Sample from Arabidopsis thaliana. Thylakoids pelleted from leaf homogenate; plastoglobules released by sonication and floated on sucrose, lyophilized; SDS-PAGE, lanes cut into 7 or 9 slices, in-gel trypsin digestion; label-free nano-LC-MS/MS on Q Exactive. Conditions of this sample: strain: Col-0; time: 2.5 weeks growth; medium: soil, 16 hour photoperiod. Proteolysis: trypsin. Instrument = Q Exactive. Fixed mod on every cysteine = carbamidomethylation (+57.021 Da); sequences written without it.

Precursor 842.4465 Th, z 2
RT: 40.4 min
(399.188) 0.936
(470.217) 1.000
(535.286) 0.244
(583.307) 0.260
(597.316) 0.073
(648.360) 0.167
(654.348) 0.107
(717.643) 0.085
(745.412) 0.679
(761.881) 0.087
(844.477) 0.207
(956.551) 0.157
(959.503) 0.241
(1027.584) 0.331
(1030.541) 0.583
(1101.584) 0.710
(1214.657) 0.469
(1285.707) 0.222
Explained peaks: 648.36 (y6), 745.41 (y7 +P), 844.48 (y8 +V), 959.50 (y9 +D), 1030.54 (y10 +A), 1101.58 (y11 +A), 1214.66 (y12 +L), 1285.71 (y13 +A), 399.19 (b3 +[+27.9949]-EQL), 470.22 (b4 +A), 583.31 (b5 +L), 654.35 (b6 +A)
Suggested sequence: [+27.9949]-EQLALAADVPLTAESK
How sure: very likely
Other candidates: none found
Modified residues: formylation on the N-terminus | Chemical formula: C73H122N18O27 | Precursor error: +3.4 ppm | Matched intensity: 85% | Bond coverage: 8 of 15 | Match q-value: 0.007 | Species: Arabidopsis thaliana